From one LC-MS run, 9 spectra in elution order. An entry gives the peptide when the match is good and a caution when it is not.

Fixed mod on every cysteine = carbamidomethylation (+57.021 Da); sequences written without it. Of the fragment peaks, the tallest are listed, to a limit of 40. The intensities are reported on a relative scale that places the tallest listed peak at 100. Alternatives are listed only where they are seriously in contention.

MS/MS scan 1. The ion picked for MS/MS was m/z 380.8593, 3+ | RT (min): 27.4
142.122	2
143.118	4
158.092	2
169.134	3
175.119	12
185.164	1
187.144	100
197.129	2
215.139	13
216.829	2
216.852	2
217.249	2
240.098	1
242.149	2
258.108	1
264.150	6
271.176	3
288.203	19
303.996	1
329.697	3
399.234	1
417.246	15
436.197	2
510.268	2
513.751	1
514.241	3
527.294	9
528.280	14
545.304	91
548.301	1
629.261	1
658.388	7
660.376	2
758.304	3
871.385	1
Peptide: HESELEQLR
Probability: 80%
Alternatives: HESELQELR (5%)
Interpreted peaks, taking the likeliest candidate: y1-NH3+ at 158.09; y1+ at 175.12; int(EQ-H2O) at 240.10; int(QL) at 242.15; int(EQ) at 258.11; y4-H2O++ at 264.15; y2-NH3+ at 271.18; y2+ at 288.20; y5++ at 329.70; y3-NH3+ at 399.23; y4-H2O+ at 527.29; y4-NH3+ at 528.28; y4+ at 545.30; y5+ at 658.39

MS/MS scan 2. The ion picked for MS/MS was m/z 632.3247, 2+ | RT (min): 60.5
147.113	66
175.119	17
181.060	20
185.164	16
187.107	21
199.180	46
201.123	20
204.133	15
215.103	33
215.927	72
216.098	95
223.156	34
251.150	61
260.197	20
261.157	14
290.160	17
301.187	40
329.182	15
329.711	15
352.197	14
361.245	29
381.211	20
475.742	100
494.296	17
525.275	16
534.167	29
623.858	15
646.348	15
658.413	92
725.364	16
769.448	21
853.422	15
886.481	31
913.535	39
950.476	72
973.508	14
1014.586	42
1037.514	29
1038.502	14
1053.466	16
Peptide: VDVPQNLM(+15.99)FGK
Probability: 99%
Alternatives: nothing close
Precursor error: +1.5 ppm | Intensity explained: 30% | Bonds covered: 6 of 10
Interpreted peaks: y1+ at 147.11; a2+ at 187.11; y2+ at 204.13; b2+ at 215.10; y8++ at 475.74; y9++ at 525.28; y6+ at 725.36; y7+ at 853.42; y8-CH4SO+ at 886.48; y8+ at 950.48
Looks chimeric with: HLTPVTLELGGK (2+), giving b2+ at 251.15; y3+ at 261.16; b3+ at 352.20; y9+ at 913.54; y10+ at 1014.59

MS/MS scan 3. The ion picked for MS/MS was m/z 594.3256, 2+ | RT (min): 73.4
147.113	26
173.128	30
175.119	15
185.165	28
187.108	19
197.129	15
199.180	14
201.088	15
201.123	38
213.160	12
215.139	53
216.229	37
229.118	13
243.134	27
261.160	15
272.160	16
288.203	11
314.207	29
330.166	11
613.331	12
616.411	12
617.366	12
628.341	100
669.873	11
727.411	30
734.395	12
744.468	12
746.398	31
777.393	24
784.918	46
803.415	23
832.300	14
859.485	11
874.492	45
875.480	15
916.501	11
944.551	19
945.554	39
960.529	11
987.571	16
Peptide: SALLADDLEIK
Probability: 55%
Alternatives: nothing close
Interpreted peaks: y1+ at 147.11; b3+ at 272.16; y7+ at 803.42; y8+ at 916.50
Looks chimeric with: IDTIEIITDR (2+), giving y1+ at 175.12; b2+ at 229.12; b3+ at 330.17; y5+ at 617.37; y7+ at 859.49; y8+ at 960.53

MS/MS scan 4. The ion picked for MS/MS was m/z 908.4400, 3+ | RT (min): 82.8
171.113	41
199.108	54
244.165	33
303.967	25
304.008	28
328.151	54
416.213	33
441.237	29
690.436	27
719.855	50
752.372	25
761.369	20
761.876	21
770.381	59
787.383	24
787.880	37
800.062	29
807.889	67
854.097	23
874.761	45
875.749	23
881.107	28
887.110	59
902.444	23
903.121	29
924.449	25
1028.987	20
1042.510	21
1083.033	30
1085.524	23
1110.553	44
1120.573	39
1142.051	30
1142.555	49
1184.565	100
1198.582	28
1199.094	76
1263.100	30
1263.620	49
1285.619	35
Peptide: TPELNLDQFHDKTPYTIM(+15.99)FGPDK
Probability: 90%
Alternatives: nothing close
Precursor error: +1.2 ppm | Intensity explained: 55% | Bonds covered: 8 of 22
Interpreted peaks: a2+ at 171.11; b2+ at 199.11; b3+ at 328.15; y4+ at 416.21; b4+ at 441.24; b12++ at 719.86; b13-H2O++ at 761.37; b13-NH3++ at 761.88; b13++ at 770.38; y22+++ at 874.76; parent-CH4SO+++ at 887.11; parent-H2O+++ at 902.44; y8+ at 924.45; y10-CH4SO+ at 1120.57; y19++ at 1142.05; y19++ 13C at 1142.56; y10+ at 1184.57; y20++ at 1198.58; y21++ at 1263.10; y11+ at 1285.62

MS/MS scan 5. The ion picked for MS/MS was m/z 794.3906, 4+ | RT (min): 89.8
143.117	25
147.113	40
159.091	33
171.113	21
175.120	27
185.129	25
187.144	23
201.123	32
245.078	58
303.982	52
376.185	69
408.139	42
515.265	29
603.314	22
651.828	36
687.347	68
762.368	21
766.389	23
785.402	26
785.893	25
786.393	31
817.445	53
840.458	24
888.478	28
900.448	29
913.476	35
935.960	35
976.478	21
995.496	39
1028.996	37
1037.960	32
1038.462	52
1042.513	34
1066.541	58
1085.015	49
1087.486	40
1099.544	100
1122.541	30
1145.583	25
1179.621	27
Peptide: M(+15.99)KPEFESAAEVLHGEGDSSGVLAAVDATVNK
Probability: 60%
Alternatives: nothing close
Interpreted peaks: y1+ at 147.11; y8+ at 817.45; y9+ at 888.48; b20++ at 1037.96; b20++ 13C at 1038.46; b21++ at 1087.49

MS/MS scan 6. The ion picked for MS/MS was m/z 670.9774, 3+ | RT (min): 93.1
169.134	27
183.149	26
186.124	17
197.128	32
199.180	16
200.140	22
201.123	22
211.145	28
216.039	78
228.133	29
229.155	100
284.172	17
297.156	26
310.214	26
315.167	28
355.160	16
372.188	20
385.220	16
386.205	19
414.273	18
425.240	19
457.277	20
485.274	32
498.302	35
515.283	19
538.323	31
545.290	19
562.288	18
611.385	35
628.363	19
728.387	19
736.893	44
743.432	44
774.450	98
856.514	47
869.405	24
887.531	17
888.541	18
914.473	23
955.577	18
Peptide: NLDPEQMSQVLDAM(+15.99)FEK
Probability: 60%
Alternatives: nothing close
Interpreted peaks: a2+ at 200.14; b2+ at 228.13; a3+ at 315.17; y7+ at 869.41
Looks chimeric with: LGGSAVISLEGKPL (2+), giving y2+ at 229.16; b5+ at 386.21; y4+ at 414.27; b6+ at 485.27; y7+ at 743.43; y8+ at 856.51; y9+ at 955.58

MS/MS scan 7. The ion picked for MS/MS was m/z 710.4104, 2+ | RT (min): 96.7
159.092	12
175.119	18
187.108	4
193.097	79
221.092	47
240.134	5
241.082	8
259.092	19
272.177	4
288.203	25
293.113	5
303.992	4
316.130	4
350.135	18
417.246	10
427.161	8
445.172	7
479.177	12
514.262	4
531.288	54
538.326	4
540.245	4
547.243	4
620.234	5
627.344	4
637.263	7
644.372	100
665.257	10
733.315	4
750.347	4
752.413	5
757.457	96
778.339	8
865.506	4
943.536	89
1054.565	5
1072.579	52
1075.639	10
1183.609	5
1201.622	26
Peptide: VSASPLLYSLIEK
Probability: 90%
Alternatives: nothing close
Precursor error: +2.9 ppm | Intensity explained: 4% | Bonds covered: 4 of 12
Interpreted peaks: b2+ at 187.11; b3-H2O+ at 240.13; y9++ at 538.33; y6+ at 752.41; y7+ at 865.51; y9+ at 1075.64

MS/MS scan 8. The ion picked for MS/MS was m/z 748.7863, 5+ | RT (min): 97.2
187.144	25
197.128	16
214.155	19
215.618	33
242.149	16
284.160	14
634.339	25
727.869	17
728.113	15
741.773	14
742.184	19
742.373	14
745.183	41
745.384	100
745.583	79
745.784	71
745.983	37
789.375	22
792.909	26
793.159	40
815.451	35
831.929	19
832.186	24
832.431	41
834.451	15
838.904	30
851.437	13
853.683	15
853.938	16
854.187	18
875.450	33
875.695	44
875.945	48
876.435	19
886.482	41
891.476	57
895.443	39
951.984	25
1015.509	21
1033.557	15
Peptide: QLSSGVSEIQQTADRWRVSLDVNHFAPEELTVK
Probability: 60%
Alternatives: nothing close
Interpreted peaks: a2+ at 214.16; b2+ at 242.15; parent-H2O^5 at 745.18; parent-NH3^5 at 745.38; parent-NH3^5 13C at 745.58; parent-NH3^5 13C2 at 745.78; parent-NH3^5 13C3 at 745.98; y7+ at 815.45; y8+ at 886.48; y9+ at 1033.56

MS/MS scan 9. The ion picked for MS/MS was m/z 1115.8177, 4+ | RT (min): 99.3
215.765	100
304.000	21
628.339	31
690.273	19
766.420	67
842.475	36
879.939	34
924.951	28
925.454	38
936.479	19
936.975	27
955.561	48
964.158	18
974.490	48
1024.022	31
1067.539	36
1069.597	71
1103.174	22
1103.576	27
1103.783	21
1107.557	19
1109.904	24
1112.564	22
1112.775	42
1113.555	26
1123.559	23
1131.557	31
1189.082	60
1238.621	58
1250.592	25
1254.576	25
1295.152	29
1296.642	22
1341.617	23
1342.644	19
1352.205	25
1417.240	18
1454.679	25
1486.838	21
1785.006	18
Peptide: THLYTLILNPDNSFEILVDQSVVNSGNLLHDMTPPVNPSR
Probability: 90%
Alternatives: nothing close
Precursor error: -1.5 ppm | Intensity explained: 52% | Bonds covered: 13 of 39
Interpreted peaks: int(PDNSFE) at 690.27; y7+ at 766.42; b7+ at 842.48; b15++ at 879.94; y17++ at 924.95; y17++ 13C at 925.45; b16++ at 936.48; b16++ 13C at 936.98; b8+ at 955.56; y18++ at 974.49; y19++ at 1024.02; y20++ at 1067.54; b9+ at 1069.60; y22++ at 1189.08; y23++ at 1238.62; y11+ at 1250.59; y24++ at 1295.15

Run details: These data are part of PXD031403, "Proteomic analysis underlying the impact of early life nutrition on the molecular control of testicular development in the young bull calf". Derived from Bos taurus. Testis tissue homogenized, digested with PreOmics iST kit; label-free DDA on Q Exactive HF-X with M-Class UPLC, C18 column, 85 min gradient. Sample details: material: testes parenchyma. Digested with trypsin. Fragmentation mode: HCD.